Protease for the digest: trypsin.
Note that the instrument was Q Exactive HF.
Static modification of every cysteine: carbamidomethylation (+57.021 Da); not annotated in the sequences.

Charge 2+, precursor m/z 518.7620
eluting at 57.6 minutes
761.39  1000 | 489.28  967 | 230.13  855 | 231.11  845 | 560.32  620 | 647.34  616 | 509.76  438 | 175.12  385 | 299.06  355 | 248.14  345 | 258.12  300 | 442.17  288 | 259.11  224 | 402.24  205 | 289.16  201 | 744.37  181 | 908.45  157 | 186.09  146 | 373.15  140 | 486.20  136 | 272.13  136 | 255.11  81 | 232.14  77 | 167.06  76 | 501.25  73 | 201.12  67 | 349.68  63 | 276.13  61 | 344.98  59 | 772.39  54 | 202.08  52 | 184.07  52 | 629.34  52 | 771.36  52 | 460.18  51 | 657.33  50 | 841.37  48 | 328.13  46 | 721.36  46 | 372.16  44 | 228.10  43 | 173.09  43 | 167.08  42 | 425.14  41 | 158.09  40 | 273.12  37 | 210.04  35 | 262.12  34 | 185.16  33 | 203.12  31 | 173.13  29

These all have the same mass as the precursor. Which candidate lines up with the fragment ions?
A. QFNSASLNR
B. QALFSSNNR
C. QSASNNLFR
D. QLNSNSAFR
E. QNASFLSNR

QFNSASLNR, choice A. Per candidate, the matched b and y ions number 9 for A, 3 for B, 2 for C, 2 for D and 4 for E.

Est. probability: 0.99
Annotation: [(761.39, "y7"), (489.28, "y4"), (560.32, "y5"), (647.34, "y6"), (509.76, "prec-18^2"), (175.12, "y1"), (248.14, "a2"), (258.12, "b2-18"), (259.11, "b2-17"), (402.24, "y3"), (289.16, "y2"), (744.37, "y7-17"), (908.45, "y8"), (373.15, "b3-17"), (272.13, "y2-17"), (255.11, "NSA-18 internal"), (201.12, "SL internal"), (276.13, "b2"), (202.08, "NS internal"), (184.07, "NS-18 internal"), (629.34, "y6-18"), (460.18, "b4-17"), (372.16, "b3-18"), (158.09, "y1-17"), (273.12, "NSA internal"), (262.12, "FN internal"), (173.13, "SL-28 internal")]